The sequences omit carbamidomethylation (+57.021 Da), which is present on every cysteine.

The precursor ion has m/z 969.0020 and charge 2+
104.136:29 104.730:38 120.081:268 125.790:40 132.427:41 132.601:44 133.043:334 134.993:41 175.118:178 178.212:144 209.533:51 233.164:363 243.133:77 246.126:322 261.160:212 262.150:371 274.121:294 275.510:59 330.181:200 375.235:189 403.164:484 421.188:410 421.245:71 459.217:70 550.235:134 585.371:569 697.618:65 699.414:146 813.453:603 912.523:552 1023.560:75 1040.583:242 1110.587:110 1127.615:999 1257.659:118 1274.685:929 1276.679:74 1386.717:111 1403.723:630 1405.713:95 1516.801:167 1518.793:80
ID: FLCLEFSQVNNPLISR, 50% or FLCLEFSQVNNPLLSR, 50%
The I/L forms fit the peaks equally well.
Measured neutral mass: 1935.989 Da
Fragment ions (first sequence):
104.136 29 ?
104.730 38 ?
120.081 268 Imm-F
125.790 40 ?
132.427 41 ?
132.601 44 ?
133.043 334 Imm-C(cam)
134.993 41 ?
175.118 178 y1
178.212 144 ?
209.533 51 ?
233.164 363 a2
243.133 77 int(LE)
246.126 322 int(LC-CO)
261.160 212 b2
262.150 371 y2
274.121 294 int(LC)
275.510 59 ?
330.181 200 ?
375.235 189 y3
403.164 484 int(CLE)
421.188 410 b3
421.245 71 ?
459.217 70 ?
550.235 134 int(CLEF)
585.371 569 y5
697.618 65 ?
699.414 146 y6
813.453 603 y7
912.523 552 y8
1023.560 75 y9-NH3
1040.583 242 y9
1110.587 110 y10-NH3
1127.615 999 y10
1257.659 118 y11-NH3
1274.685 929 y11
1276.679 74 ?
1386.717 111 ?
1403.723 630 y12
1405.713 95 ?
1516.801 167 y13
1518.793 80 ?

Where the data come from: Proteins were digested with trypsin. The spectra were recorded on Orbitrap Fusion Lumos.